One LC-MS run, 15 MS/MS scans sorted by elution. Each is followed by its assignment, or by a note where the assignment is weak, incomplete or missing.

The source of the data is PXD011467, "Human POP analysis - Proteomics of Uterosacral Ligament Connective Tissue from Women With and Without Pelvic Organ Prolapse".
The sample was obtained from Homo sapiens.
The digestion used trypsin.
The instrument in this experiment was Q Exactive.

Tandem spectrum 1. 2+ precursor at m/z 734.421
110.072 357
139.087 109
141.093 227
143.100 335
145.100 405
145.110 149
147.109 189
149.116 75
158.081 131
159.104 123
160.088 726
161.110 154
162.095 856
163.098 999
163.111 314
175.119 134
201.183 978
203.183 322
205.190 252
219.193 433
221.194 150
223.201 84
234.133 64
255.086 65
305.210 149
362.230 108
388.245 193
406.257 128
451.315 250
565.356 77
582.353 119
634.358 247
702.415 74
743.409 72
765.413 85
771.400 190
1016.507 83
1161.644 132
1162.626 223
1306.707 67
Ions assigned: 451.315 (y1+) | 582.353 (y2+) | 406.257 (b1+) | 771.400 (b4+) | 743.409 (a4+) | 110.072 (immonium H) | 305.210 (tag ion)
Proposed peptides:
1. [+304.2054]-TNNHIMK[+304.2054] as its M+2 isotope	very likely, 85%
2. [+304.2054]-TVEMHNK[+304.2054] as its M+1 isotope	long shot, 5%
Different peptides fit this precursor.

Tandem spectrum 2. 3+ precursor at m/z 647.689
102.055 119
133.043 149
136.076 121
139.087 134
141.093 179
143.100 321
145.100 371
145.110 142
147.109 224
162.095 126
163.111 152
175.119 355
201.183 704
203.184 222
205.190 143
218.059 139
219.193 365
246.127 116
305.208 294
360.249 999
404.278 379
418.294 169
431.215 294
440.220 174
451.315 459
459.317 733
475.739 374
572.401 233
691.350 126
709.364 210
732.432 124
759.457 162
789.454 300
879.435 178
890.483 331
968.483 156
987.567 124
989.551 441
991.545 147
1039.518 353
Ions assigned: none
Proposed peptides: unassigned

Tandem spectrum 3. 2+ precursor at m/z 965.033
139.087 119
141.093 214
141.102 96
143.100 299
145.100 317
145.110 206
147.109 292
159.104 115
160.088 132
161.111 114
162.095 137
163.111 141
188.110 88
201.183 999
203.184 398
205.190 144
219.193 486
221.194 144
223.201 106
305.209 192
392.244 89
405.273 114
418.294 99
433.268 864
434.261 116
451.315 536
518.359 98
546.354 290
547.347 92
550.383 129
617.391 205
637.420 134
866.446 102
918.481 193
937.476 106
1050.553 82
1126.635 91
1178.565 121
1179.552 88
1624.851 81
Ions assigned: 451.315 (y1+) | 550.383 (y2+) | 637.420 (y3+) | 433.268 (b1+) | 546.354 (b2+) | 617.391 (b3+) | 918.481 (b6+) | 1178.565 (b8+) | 405.273 (a1+) | 518.359 (a2+)
Proposed peptides:
1. [+304.2054]-QLAGEDMEISVK[+304.2054] as its M+1 isotope	near certain, 99%

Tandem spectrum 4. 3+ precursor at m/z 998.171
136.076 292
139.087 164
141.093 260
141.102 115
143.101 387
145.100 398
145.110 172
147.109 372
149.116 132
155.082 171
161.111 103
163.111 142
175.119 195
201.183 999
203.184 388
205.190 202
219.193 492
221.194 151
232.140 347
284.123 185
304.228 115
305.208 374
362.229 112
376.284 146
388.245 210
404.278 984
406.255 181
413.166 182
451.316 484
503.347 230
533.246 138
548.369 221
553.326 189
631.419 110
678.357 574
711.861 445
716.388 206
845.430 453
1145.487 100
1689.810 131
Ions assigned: 175.119 (y1+) | 678.357 (y6+) | 406.255 (b1+) | 553.326 (b2+) | 716.388 (b3+) | 845.430 (b4+) | 136.076 (immonium Y) | 305.208 (tag ion)
Proposed peptides:
1. [+304.2054]-TFYEPGEEITYSC[+57.0215]K[+304.2054]PGYVSR as its M+1 isotope	very likely, 90%

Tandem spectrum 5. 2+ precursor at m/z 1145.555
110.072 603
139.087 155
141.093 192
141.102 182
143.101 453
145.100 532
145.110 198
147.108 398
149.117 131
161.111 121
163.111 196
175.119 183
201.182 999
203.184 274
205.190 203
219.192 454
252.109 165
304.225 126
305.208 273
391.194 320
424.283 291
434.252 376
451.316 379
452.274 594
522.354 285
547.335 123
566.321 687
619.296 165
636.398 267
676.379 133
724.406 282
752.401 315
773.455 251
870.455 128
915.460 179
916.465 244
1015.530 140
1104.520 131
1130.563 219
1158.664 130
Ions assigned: 175.119 (y1+) | 391.194 (y3+) | 619.296 (y5+) | 1104.520 (y9+) | 434.252 (b1+) | 547.335 (b2+) | 676.379 (b3+) | 870.455 (b5+) | 110.072 (immonium H) | 305.208 (tag ion)
Proposed peptides:
1. [+304.2054]-ELEGHISDLQEDLDSER as its M+1 isotope	near certain, 99%

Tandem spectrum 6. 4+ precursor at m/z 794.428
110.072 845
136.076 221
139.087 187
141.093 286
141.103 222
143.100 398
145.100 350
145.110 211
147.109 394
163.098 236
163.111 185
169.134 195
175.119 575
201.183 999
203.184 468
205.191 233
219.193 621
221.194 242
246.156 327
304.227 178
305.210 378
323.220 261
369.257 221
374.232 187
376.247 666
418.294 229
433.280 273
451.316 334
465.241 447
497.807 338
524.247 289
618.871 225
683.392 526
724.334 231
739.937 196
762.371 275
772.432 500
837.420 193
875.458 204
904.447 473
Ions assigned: 175.119 (y1+)
Proposed peptides:
1. [+304.2054]-PAAPRPPFSTM[+15.9949]RPASSQVPRVMSTQR as its M+2 isotope	long shot, 25%
2. [+304.2054]-QK[+304.2054]PDGVFQEDAPVIHQ[+0.9840]EMIGGLR as its M+1 isotope	long shot, 10%

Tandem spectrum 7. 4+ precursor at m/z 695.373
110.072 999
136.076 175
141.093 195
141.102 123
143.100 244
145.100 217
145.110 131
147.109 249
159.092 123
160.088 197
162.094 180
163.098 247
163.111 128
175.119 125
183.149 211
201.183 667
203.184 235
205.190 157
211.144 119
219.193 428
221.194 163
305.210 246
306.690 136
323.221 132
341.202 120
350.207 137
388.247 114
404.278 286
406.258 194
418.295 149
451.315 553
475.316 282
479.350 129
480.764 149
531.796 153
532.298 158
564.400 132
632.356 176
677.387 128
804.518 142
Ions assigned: 451.315 (y1+) | 564.400 (y2+) | 404.278 (b1+) | 475.316 (b2+) | 306.690 (b3++) | 350.207 (b4++) | 480.764 (b6++) | 341.202 (b4-H2O++) | 110.072 (immonium H) | 305.210 (tag ion)
Proposed peptides:
1. [+304.2054]-VAHSFNC[+57.0215]TPIEGMLSHQLK[+304.2054] as its M+1 isotope	likely, 80%

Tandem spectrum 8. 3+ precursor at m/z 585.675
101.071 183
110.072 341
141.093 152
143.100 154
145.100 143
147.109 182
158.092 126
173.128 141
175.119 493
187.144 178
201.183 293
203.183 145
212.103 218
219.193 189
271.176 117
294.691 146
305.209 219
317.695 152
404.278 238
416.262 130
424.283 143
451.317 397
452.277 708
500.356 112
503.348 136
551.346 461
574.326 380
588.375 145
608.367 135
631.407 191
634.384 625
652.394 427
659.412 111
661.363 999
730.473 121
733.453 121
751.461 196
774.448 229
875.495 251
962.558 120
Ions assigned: 175.119 (y1+) | 416.262 (y4+) | 574.326 (y6+) | 661.363 (y7+) | 774.448 (y8+) | 875.495 (y9+) | 452.277 (b1+) | 551.346 (b2+) | 652.394 (b3+) | 751.461 (b4+) | 158.092 (y1-NH3+) | 271.176 (y2-NH3+) | 634.384 (b3-H2O+) | 733.453 (b4-H2O+) | 962.558 (b6-H2O+) | 424.283 (a1+) | 101.071 (immonium Q) | 305.209 (tag ion)
Proposed peptides:
1. [+304.2054]-FVTVQTISGTGALR as its M+1 isotope	near certain, 99%

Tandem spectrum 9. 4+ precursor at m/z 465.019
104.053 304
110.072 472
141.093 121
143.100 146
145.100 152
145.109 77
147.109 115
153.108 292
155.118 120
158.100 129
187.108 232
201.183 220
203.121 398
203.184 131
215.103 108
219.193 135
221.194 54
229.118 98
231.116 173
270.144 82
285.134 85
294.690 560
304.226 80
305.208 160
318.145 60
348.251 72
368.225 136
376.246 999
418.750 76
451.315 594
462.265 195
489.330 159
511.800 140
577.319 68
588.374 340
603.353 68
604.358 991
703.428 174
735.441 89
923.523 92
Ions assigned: 451.315 (y1+) | 588.374 (y2+) | 294.690 (y2++) | 735.441 (y3+) | 368.225 (y3++) | 418.750 (y4++) | 923.523 (y5+) | 462.265 (y5++) | 511.800 (y6++) | 577.319 (y7++) | 376.246 (b1+) | 489.330 (b2+) | 604.358 (b3+) | 703.428 (b4+) | 348.251 (a1+) | 187.108 (int VS) | 203.121 (int VM-CO) | 215.103 (int DV) | 229.118 (int LD) | 231.116 (int VM) | 285.134 (int FH) | 318.145 (int MVS) | 104.053 (immonium M) | 110.072 (immonium H)
Proposed peptides:
1. [+304.2054]-ALDVMVSTFHK[+304.2054] as its M+1 isotope	near certain, 99%

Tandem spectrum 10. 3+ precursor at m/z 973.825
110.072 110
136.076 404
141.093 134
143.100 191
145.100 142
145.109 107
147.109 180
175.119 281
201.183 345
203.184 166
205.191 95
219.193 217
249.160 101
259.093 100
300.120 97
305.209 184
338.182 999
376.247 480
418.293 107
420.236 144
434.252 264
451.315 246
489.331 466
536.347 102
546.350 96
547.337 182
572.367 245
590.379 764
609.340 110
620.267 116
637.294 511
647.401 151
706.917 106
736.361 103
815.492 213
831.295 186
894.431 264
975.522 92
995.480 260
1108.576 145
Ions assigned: 175.119 (y1+) | 338.182 (y2+) | 637.294 (y5+) | 736.361 (y6+) | 894.431 (y8+) | 995.480 (y9+) | 376.247 (b1+) | 489.331 (b2+) | 590.379 (b3+) | 815.492 (b5+) | 975.522 (b6+) | 620.267 (y5-NH3+) | 572.367 (b3-H2O+) | 300.120 (int PSD) | 136.076 (immonium Y)
Proposed peptides:
1. [+304.2054]-ALTPQC[+57.0215]GSGEDLYILTGTVPSDYR as its M+2 isotope	near certain, 99%

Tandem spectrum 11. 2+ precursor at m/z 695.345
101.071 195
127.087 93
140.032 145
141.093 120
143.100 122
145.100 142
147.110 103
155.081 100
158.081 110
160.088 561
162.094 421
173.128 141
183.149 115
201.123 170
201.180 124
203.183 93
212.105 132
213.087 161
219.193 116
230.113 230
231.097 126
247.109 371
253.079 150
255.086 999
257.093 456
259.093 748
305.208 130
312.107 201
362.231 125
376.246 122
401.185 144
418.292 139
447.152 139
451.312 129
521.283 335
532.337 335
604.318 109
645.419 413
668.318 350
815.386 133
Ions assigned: none
Proposed peptides: unknown

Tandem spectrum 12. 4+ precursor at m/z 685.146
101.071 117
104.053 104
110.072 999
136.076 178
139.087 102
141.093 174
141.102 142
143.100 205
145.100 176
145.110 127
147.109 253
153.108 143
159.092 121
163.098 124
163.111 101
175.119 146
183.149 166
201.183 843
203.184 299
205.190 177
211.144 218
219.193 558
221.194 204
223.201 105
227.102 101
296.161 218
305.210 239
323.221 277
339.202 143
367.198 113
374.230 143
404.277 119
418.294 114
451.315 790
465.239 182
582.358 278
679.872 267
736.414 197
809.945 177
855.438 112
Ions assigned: 451.315 (y1+) | 582.358 (y2+) | 679.872 (b6++) | 736.414 (b7++) | 809.945 (b8++) | 101.071 (immonium Q) | 104.053 (immonium M) | 305.210 (tag ion)
Proposed peptides:
1. [+304.2054]-TFK[+304.2054]DEELFPLQVVMK[+304.2054] as its M+1 isotope	likely, 70%
2. [+304.2054]-TFK[+304.2054]DEELFPLQ[+0.9840]VVMK[+304.2054]	long shot, 5%
The extra dalton could be deamidation or an isotope peak.

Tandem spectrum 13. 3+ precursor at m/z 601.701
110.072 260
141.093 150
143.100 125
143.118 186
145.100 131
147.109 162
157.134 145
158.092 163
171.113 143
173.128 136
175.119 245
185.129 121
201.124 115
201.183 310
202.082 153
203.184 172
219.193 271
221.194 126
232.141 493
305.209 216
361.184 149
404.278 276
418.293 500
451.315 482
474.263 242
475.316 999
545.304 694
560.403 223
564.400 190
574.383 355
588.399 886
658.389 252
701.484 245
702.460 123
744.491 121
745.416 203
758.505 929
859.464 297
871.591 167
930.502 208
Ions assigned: 175.119 (y1+) | 232.141 (y2+) | 361.184 (y3+) | 474.263 (y4+) | 545.304 (y5+) | 658.389 (y6+) | 745.416 (y7+) | 859.464 (y8+) | 930.502 (y9+) | 418.293 (b1+) | 475.316 (b2+) | 588.399 (b3+) | 701.484 (b4+) | 758.505 (b5+) | 871.591 (b6+) | 158.092 (y1-NH3+) | 560.403 (a3+) | 143.118 (int GL-CO) | 157.134 (int LA-CO) | 171.113 (int GL) | 173.128 (int SL-CO) | 185.129 (int LA) | 201.124 (int SL) | 202.082 (int NS)
Proposed peptides:
1. [+304.2054]-LGLLGLANSLAIEGR as its M+2 isotope	near certain, 99%

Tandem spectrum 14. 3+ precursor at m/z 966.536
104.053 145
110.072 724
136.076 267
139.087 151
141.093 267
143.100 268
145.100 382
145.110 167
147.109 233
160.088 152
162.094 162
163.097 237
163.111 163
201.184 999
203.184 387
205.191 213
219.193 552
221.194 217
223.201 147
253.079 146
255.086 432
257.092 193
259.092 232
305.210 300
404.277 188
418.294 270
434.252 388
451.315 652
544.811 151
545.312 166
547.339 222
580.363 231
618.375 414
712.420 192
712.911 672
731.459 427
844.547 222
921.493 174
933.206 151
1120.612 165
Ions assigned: 451.315 (y1+) | 418.294 (b1+) | 921.493 (b5+) | 305.210 (tag ion)
Proposed peptides:
1. [+304.2054]-LLC[+57.0215]ETLLEPGC[+57.0215]QLESLWVK[+304.2054] as its M+1 isotope	long shot, 25%

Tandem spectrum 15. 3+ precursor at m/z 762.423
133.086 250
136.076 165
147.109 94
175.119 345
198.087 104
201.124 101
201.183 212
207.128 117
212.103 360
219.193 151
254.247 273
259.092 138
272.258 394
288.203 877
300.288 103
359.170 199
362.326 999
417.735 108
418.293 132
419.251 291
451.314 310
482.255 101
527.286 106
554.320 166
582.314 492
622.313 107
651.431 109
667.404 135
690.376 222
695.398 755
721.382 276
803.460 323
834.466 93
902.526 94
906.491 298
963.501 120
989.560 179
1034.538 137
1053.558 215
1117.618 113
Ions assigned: 175.119 (y1+) | 288.203 (y2+) | 690.376 (y6+) | 803.460 (y7+) | 902.526 (y8+) | 989.560 (y9+) | 1117.618 (y10+) | 419.251 (b1+) | 582.314 (b2+) | 695.398 (b3+) | 906.491 (b5+) | 1053.558 (b6+) | 554.320 (a2+) | 667.404 (a3+) | 201.124 (int LS) | 212.103 (int PN) | 359.170 (int PNF) | 136.076 (immonium Y)
Proposed peptides:
1. [+304.2054]-NYLPNFIQSVLSSIDLR as its M+2 isotope	near certain, 98%